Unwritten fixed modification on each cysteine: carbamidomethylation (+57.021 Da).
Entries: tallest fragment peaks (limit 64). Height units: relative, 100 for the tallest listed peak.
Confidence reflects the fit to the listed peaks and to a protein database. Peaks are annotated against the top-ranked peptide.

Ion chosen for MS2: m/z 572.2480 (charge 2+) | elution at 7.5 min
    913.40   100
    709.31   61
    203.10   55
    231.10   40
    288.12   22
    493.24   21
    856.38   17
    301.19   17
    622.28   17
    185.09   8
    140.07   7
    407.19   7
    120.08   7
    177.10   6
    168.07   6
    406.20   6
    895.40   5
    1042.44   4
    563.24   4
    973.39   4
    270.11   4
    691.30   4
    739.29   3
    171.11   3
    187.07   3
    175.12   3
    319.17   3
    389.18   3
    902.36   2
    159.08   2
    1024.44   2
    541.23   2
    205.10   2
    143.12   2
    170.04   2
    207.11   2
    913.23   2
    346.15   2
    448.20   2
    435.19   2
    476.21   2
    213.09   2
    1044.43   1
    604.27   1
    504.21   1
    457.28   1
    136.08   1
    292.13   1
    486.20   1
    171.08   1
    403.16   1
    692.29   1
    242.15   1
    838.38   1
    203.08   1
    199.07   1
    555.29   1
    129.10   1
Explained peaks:
* 175.12 = y1
* 319.17 = y3
* 406.20 = y4
* 493.24 = y5
* 622.28 = y6
* 709.31 = y7
* 856.38 = y8
* 913.40 = y9
* 1042.44 = y10
* 231.10 = b2
* 288.12 = b3
* 435.19 = b4
* 389.18 = y4-NH3
* 476.21 = y5-NH3
* 604.27 = y6-H2O
* 691.30 = y7-H2O
* 346.15 = y7-H2O^2+
* 838.38 = y8-H2O
* 895.40 = y9-H2O
* 448.20 = y9-H2O^2+
* 1024.44 = y10-H2O
* 213.09 = b2-H2O
* 270.11 = b3-H2O
* 504.21 = b5-H2O
* 203.10 = a2
* 407.19 = a4
* 563.24 = p-H2O^2+
* 159.08 = int. EG-CO
* 177.10 = int. GF-CO
* 187.07 = int. EG
* 205.10 = int. GF
* 292.13 = int. GFS
* 120.08 = imm F
Proposed peptide: TEGFSESSGSR [near certain, 99%]
Mass error: -2.2 ppm
Matched intensity: 85%
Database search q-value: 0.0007
Neutral mass: 1142.481 Da
Residues whose order the peaks leave open: G9-S10

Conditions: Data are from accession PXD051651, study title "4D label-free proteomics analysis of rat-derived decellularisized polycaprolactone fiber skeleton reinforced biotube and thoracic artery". Source species: Rattus norvegicus. Conditions of this sample: material: decellularized polycaprolactone fiber reinforced biotube. Cleaved with trypsin. Acquisition details: instrument Orbitrap Fusion, fragmentation HCD.